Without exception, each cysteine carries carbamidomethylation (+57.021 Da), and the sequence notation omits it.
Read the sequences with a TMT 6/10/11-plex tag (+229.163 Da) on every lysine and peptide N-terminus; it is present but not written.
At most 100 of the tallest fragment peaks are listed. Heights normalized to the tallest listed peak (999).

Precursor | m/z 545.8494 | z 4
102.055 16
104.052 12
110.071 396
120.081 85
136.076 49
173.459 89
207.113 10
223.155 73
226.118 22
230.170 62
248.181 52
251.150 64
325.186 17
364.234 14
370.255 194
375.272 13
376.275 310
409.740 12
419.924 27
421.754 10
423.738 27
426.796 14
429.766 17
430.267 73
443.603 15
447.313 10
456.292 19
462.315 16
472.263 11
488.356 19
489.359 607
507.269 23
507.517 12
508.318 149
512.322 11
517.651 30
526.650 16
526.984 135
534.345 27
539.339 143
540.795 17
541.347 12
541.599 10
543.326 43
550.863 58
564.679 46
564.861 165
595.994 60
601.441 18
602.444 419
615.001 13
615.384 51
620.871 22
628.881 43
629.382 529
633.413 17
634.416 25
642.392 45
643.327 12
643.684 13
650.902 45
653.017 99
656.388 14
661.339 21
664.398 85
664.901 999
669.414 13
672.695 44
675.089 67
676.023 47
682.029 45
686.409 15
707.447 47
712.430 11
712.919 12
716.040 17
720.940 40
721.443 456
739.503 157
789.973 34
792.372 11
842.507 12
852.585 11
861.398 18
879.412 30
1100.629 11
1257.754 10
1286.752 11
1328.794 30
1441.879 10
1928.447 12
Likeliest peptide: LKGSGNLEAIHIIK, 0.99
Modifications: only the fixed ones | Calculated monoisotopic mass: 2179.3661 Da | Matched intensity: 72% | Bonds covered: 9 of 13 | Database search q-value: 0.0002 | From protein: T-complex protein 1 subunit beta (CCT2, P78371) | Location: 190-203 | Residues whose order the peaks leave open: L1-G3, S4-N6
Peak labels:
102.055	imm. E
110.071	imm. H
223.155	int. IH-CO
230.170	whole tag
251.150	int. IH
364.234	int. IHI
370.255	y4++
376.275	y1
426.796	y5++
462.315	y6++
489.359	y2
508.318	b6++
526.984	b11+++
541.347	precursor-H2O++++
541.599	precursor-H2O++++ M+1
564.679	b12+++
564.861	b7++
602.444	y3
620.871	b8-NH3++
629.382	b8++
656.388	b9-NH3++
664.901	b9++
712.430	y11++
721.443	b10++
739.503	y4
789.973	b11++
852.585	y5
1257.754	b8
1328.794	b9
1441.879	b10

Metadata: organism=Homo sapiens. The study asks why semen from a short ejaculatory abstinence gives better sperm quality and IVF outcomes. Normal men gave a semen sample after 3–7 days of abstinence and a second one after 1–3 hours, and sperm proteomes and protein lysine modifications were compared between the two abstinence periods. Sample conditions: material: sperm from semen; clinical group: normal. Digestion was done with trypsin. Spectra from Orbitrap Fusion, fragmentation method HCD.